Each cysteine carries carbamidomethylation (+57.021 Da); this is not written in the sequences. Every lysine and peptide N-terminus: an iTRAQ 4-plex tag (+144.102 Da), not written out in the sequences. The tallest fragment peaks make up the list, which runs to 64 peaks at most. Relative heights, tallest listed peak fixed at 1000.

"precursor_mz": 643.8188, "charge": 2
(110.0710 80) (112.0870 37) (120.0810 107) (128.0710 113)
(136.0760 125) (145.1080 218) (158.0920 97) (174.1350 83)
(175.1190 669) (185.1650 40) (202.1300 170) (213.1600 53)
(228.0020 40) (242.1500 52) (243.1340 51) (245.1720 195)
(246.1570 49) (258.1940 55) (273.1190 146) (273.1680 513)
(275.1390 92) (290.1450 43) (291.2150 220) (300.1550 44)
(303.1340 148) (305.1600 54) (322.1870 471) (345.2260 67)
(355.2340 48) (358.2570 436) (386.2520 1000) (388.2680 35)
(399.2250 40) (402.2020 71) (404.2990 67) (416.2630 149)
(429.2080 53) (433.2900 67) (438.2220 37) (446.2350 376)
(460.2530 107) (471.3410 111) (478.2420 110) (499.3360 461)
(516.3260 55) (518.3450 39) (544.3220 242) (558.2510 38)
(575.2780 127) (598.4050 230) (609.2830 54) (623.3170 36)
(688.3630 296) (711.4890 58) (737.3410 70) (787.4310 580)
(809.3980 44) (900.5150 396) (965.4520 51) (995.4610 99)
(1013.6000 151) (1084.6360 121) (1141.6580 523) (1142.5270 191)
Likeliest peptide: FGEMQLDFR (high)
PTMs: only the fixed ones
Precursor mass error: -1.3 ppm
Explained intensity: 20%
Bonds covered: 6 of 8
Protein: Dolichyl-diphosphooligosaccharide--protein glycosyltransferase subunit STT3B (Stt3b, Q3TDQ1)
Protein positions: 722-730
Precursor neutral mass: 1285.623 Da
Residues whose order the peaks leave open: G2-E3, L6-D7
Peak identities: 175.1190 -> y1 | 322.1870 -> y2 | 809.3980 -> y6 | 995.4610 -> y8 | 478.2420 -> b3 | 609.2830 -> b4 | 737.3410 -> b5 | 965.4520 -> b7 | 158.0920 -> y1-17 | 305.1600 -> y2-17 | 112.0870 -> immonium R-17 | 120.0810 -> immonium F | 145.1080 -> tag ion

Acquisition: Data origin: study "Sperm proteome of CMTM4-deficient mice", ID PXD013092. The material is from Mus musculus. The peptides come from proteins digested with trypsin. Spectrometer: Q Exactive.